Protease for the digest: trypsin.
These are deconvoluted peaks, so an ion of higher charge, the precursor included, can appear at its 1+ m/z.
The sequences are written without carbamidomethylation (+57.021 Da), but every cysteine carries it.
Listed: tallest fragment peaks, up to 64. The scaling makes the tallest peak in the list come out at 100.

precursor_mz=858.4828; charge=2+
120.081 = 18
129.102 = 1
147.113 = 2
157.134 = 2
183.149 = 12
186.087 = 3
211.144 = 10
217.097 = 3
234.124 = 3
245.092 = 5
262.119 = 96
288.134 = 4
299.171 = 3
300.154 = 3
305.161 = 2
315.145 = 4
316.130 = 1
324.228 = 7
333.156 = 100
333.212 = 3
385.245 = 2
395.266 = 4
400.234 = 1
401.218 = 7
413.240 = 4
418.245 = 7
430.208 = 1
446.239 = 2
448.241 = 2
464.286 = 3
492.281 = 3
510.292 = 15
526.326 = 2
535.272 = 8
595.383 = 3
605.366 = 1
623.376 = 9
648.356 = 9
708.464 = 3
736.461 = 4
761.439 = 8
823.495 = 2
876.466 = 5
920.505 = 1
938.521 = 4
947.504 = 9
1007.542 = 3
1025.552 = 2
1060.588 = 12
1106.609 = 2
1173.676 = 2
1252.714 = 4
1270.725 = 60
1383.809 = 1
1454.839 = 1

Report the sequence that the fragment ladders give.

From precursor m/z 858.4828 and charge 2+, the neutral mass comes to 1714.951 Da.

y series, C-terminal end first, starting from the mass of water plus a proton (19.018):
y1 147.113: +128.095 = K
y? 333.212: +186.099 = maybe W, or S + V; order not shown
y? 448.241: +115.029 = D
y? 535.272: +87.031 = S
y? 648.356: +113.084 = L/I
y? 761.439: +113.083 = L/I
y? 876.466: +115.027 = D
y? 947.504: +71.038 = A
y? 1060.588: +113.084 = L/I
y? 1173.676: +113.088 = L/I
y? 1270.725: +97.049 = P
y? 1383.809: +113.084 = L/I
y? 1454.839: +71.030 = A
Going from the last y ion to the whole peptide (MH+): 261.12 = maybe F + N; order not shown

From a start of one proton (1.007), the b ions read from the N-terminal end:
b2 262.119: +261.112 = maybe F + N; order not shown
b3 333.156: +71.037 = A
b4 446.239: +113.083 = L/I

From these steps alone: <gap 261.112>ALPLLADLLSD<gap 186.099>K. Any L could be I.

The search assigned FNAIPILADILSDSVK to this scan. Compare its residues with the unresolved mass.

261.112: FN, 261.111 by calculation
186.099: SV, 186.100 by calculation
Its calculated mass is 1714.951 Da, and the precursor gives 1714.951.

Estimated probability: 99%
Annotated peaks: 147.113 = y1; 333.212 = y3; 448.241 = y4; 535.272 = y5; 648.356 = y6; 761.439 = y7; 876.466 = y8; 947.504 = y9; 1060.588 = y10; 1173.676 = y11; 1270.725 = y12; 1383.809 = y13; 1454.839 = y14; 262.119 = b2; 333.156 = b3; 446.239 = b4; 129.102 = y1-H2O; 1252.714 = y12-H2O; 245.092 = b2-NH3; 315.145 = b3-H2O; 316.130 = b3-NH3; 234.124 = a2; 305.161 = a3; 418.245 = a4; 183.149 = internal IP-CO; 186.087 = internal NA; 211.144 = internal IP; 299.171 = internal NAI; 300.154 = internal LAD; 324.228 = internal IPI; 395.266 = internal AIPI; 413.240 = internal ILAD; 510.292 = internal PILAD; 623.376 = internal PILADI; 120.081 = immonium F